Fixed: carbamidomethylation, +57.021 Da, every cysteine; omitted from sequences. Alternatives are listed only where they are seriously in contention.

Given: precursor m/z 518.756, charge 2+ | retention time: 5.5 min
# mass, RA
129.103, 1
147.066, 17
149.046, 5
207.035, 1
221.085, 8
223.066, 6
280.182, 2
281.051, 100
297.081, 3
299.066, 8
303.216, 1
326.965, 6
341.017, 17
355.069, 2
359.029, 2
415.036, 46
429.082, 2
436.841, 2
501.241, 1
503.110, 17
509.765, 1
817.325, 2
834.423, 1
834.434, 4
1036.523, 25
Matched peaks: 834.434: y7; 303.216: y2
Proposed sequence: AMSESLDKR
How sure: 90%
Other possibilities: none
Elemental formula: C41H73N13O16S
Matched intensity: 2%
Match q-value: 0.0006
Measured neutral mass: 1035.497 Da
Order not shown by the fragments: A1-M2, S3-D7, K8-R9

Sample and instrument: Protease used: trypsin. MS used: TripleTOF 6600+.